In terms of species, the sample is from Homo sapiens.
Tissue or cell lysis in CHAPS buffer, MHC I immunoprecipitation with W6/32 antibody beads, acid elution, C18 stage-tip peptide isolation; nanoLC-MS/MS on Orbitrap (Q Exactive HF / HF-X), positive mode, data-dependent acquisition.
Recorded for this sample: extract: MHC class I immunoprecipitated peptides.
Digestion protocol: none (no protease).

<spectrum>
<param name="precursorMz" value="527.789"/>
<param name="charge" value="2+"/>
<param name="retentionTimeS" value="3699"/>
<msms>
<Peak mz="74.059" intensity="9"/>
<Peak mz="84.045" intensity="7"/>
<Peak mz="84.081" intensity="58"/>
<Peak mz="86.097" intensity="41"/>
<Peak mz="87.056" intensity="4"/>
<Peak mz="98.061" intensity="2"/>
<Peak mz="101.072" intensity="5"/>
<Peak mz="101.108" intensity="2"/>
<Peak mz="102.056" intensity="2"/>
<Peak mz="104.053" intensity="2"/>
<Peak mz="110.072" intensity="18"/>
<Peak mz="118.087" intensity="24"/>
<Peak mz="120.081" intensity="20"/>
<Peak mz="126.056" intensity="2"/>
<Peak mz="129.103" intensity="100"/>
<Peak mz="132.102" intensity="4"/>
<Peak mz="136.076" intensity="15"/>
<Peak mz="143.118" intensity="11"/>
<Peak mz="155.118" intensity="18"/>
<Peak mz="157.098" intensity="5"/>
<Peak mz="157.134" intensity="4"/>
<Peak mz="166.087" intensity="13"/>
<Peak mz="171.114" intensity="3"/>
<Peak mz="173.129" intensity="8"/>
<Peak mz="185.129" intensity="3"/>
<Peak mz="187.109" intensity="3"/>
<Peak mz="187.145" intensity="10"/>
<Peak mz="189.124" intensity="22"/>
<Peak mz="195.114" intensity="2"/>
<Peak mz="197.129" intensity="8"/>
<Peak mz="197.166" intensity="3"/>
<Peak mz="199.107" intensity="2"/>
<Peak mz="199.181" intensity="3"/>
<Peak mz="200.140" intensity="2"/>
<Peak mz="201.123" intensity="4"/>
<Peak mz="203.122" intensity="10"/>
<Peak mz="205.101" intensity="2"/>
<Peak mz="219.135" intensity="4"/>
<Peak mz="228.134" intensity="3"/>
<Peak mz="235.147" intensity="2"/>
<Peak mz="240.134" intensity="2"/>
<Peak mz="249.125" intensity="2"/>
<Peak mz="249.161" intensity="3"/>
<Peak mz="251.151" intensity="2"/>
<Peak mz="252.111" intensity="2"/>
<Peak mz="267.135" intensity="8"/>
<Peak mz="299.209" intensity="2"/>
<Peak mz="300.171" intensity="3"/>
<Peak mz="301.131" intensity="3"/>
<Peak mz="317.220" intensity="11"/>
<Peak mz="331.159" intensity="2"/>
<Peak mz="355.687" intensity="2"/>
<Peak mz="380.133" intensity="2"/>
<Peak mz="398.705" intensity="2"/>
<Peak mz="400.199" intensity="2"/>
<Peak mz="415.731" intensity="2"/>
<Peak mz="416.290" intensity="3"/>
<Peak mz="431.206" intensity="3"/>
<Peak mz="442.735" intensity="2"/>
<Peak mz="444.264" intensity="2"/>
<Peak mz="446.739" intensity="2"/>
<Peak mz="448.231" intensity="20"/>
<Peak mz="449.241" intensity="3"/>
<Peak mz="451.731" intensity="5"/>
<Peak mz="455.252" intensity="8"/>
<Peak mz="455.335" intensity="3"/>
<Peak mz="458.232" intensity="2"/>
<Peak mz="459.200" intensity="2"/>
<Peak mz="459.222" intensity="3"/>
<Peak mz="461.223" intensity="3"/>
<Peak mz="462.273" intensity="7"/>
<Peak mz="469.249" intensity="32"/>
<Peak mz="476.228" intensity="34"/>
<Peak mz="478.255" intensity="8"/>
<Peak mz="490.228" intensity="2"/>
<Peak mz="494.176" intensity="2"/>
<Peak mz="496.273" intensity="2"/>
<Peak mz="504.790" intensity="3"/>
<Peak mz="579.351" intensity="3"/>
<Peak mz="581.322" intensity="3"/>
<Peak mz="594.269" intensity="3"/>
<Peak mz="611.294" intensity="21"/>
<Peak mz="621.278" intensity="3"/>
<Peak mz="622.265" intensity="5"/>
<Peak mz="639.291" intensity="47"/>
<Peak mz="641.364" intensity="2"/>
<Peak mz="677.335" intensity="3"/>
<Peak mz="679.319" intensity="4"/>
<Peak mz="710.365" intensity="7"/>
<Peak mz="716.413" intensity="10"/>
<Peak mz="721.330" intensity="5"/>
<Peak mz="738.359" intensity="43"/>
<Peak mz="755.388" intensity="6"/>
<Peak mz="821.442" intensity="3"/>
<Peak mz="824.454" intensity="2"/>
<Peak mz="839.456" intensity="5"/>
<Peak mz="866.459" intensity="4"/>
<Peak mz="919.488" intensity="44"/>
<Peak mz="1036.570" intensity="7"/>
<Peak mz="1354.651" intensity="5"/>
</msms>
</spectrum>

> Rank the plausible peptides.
{"[-17.0265]-QLNHYVKAV": "99%"}

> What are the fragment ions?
[(118.087, "y1"), (189.124, "y2"), (317.220, "y3"), (416.290, "y4"), (579.351, "y5"), (716.413, "y6"), (415.731, "y7^2"), (476.228, "b4"), (639.291, "b5"), (738.359, "b6"), (866.459, "b7"), (469.249, "b8^2"), (171.114, "y2-H2O"), (299.209, "y3-H2O"), (459.200, "b4-NH3"), (621.278, "b5-H2O"), (622.265, "b5-NH3"), (721.330, "b6-NH3"), (919.488, "b8-H2O"), (84.045, "a1"), (197.129, "a2"), (448.231, "a4"), (611.294, "a5"), (710.365, "a6"), (200.140, "internal KA"), (228.134, "internal LN"), (252.111, "internal NH"), (301.131, "internal HY"), (400.199, "internal HYV"), (462.273, "internal YVKA"), (84.081, "immonium K-NH3"), (86.097, "immonium L/I"), (87.056, "immonium N"), (101.072, "immonium Q"), (101.108, "immonium K"), (110.072, "immonium H"), (136.076, "immonium Y")]

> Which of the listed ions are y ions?
y1, y2, y3, y4, y5, y6 and y7.

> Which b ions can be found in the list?
b4, b5, b6, b7 and b8.

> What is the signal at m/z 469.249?
Peak at m/z 469.249, assigned b8^2: the first 8 residues (QLNHYVKA), charge 2+.

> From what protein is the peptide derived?
E3 SUMO-protein ligase NSE2 (NSMCE2, Q96MF7), residues 74 to 82.